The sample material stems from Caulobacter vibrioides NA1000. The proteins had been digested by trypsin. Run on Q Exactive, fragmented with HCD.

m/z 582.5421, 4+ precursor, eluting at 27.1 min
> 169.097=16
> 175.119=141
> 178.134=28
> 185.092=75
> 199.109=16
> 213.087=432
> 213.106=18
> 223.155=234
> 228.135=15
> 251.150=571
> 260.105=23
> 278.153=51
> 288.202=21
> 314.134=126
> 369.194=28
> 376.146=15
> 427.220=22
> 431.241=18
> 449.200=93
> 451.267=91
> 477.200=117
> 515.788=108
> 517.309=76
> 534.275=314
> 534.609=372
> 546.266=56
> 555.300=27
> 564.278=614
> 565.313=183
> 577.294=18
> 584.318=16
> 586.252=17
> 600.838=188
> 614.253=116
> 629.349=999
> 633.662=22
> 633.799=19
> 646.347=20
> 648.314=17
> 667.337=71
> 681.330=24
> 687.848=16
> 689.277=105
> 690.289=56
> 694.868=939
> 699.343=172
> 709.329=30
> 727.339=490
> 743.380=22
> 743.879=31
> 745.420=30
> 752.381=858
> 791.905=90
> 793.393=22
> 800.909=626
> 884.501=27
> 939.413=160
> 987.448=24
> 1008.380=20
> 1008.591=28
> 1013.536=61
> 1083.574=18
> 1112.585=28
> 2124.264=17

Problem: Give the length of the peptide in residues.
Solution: The peptide is 20 residues long.

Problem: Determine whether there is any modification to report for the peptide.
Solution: Nope.

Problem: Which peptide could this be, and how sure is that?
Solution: HLPTDYPDMGAVERVEQTLR
Certainty: 0.99

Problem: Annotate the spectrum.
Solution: 175.119 is y1; 185.092 is PD-CO internal; 199.109 is PT internal; 213.087 is PD internal; 223.155 is a2; 228.135 is GAV internal; 251.150 is b2; 260.105 is MGA internal; 288.202 is y2; 314.134 is PTD internal; 427.220 is LPTD internal; 431.241 is b4-H2O; 451.267 is y7^2; 477.200 is PTDY internal; 515.788 is y8^2; 517.309 is y4; 534.275 is y14^3; 534.609 is y14^3 M+1; 546.266 is b5-H2O; 564.278 is b5; 600.838 is y10^2; 629.349 is y11^2; 646.347 is y5; 689.277 is PTDYPD internal; 694.868 is y12^2; 699.343 is a6; 709.329 is b6-H2O; 727.339 is b6; 743.380 is y13-H2O^2; 743.879 is y13-H2O^2 M+1; 745.420 is y6; 752.381 is y13^2; 791.905 is y14-H2O^2; 800.909 is y14^2; 884.501 is y7-NH3; 939.413 is b8; 1013.536 is y8-NH3

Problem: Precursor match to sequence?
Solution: Theoretical m/z 582.5417; mass error +0.7 ppm.

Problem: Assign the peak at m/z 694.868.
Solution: The peak at m/z 694.868 is y12^2: the last 12 residues (MGAVERVEQTLR), charge 2+.

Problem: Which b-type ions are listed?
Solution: b2, b5, b6 and b8.